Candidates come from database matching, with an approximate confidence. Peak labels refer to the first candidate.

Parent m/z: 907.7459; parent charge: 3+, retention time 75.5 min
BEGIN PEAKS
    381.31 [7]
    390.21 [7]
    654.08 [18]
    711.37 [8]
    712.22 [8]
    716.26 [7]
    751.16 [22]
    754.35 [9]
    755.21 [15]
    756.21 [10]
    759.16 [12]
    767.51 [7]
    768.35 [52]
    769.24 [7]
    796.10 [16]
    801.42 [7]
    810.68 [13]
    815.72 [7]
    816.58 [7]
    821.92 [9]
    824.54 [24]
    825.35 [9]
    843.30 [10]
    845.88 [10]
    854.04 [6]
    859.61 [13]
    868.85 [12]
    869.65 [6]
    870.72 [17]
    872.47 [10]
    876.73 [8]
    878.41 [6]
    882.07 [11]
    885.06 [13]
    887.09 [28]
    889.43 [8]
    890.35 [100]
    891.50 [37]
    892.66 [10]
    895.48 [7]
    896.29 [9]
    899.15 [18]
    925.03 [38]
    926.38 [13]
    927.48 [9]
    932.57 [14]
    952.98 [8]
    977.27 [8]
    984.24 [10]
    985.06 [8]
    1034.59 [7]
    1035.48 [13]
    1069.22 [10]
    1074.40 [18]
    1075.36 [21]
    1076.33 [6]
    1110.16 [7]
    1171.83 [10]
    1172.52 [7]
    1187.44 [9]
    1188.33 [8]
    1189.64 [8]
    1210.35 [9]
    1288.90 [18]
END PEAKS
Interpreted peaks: 755.21 is y7, 925.03 is y9, 1074.40 is y10, 1187.44 is y11, 845.88 is y22+++, 711.37 is b12++, 824.54 is b14++, 899.15 is b15++, 984.24 is b17++, 1034.59 is b18++, 654.08 is y6 or b11++, 890.35 is b15-NH3++ or b15-H2O++, 1188.33 is y11 isotope
Candidates, best first: {"ADQELM(ox)TYSHDNIIC(mmts)GITSVSFSK": 0.90}
Modifications: oxidation on M6 and methylthio (MMTS) blocking on C15
Calculated monoisotopic mass: 2720.2132 Da
Precursor mass error: +1.0 ppm
Bonds covered: 7 of 23
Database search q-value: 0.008
Taxon: Homo sapiens
Measured neutral mass: 2720.216 Da
Stretches of unproven order: A1-D2, Q3-N12, G16-I17, S19-K24

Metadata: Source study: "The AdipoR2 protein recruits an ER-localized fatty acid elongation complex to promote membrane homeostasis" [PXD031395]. Species in the dataset: Caenorhabditis elegans and Homo sapiens. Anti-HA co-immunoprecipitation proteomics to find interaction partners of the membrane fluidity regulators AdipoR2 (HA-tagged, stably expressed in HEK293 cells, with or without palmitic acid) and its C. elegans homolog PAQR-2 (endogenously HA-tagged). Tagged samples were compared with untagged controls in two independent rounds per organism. Sample conditions: material: whole worms; genotype: HA::PAQR-2 (endogenous tag); extract: anti-HA immunoprecipitate; method: Orbitrap Fusion, CID ion trap. Protein cleavage by trypsin. Ion dissociation was performed by CID. Fragment tolerance: 0.5 m/z.